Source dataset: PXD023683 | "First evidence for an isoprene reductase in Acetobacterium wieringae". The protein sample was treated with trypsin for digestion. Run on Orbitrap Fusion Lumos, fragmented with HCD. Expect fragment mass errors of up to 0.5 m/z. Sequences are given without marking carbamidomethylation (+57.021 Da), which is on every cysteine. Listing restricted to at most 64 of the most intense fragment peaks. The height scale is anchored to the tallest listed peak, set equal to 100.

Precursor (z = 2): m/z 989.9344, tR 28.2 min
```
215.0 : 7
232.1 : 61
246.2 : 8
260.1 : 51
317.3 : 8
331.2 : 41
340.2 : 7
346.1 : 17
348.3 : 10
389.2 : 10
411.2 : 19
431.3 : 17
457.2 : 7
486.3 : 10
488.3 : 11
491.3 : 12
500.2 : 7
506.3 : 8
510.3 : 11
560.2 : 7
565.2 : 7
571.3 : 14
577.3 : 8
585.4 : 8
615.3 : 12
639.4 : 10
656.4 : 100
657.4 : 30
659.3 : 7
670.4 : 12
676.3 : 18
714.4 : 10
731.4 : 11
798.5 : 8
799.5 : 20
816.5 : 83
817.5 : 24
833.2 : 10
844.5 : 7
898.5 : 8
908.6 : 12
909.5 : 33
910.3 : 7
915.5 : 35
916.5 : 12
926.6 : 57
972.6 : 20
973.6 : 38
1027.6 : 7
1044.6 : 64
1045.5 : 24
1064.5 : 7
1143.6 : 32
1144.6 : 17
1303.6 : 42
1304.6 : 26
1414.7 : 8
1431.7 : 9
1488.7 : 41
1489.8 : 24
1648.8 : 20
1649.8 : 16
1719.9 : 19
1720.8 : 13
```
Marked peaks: 232.1 a2, 246.2 y2, 260.1 b2, 317.3 y3, 331.2 b3, 431.3 y4, 491.3 b4, 639.4 y6-NH3, 656.4 y6, 657.4 y6 13C, 659.3 b6-NH3, 676.3 b6, 798.5 y7-H2O, 799.5 y7-NH3, 816.5 y7, 817.5 y7 13C, 898.5 y8-NH3, 915.5 y8, 916.5 y8 13C, 1027.6 y9-NH3, 1044.6 y9, 1045.5 y9 13C, 1064.5 b9, 1143.6 y10, 1144.6 y10 13C, 1303.6 y11, 1304.6 y11 13C, 1414.7 y12-NH3, 1431.7 y12, 1488.7 y13, 1489.8 y13 13C, 1648.8 y14, 1649.8 y14 13C, 1719.9 y15, 1720.8 y15 13C
Ranking:
- CVACGQCVEVCPQNAVK (confident)
Mods: only the fixed ones; Error: +0.7 ppm; Share of listed intensity explained: 70%; Bonds covered: 13 of 16; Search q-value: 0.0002; Neutral mass: 1977.854 Da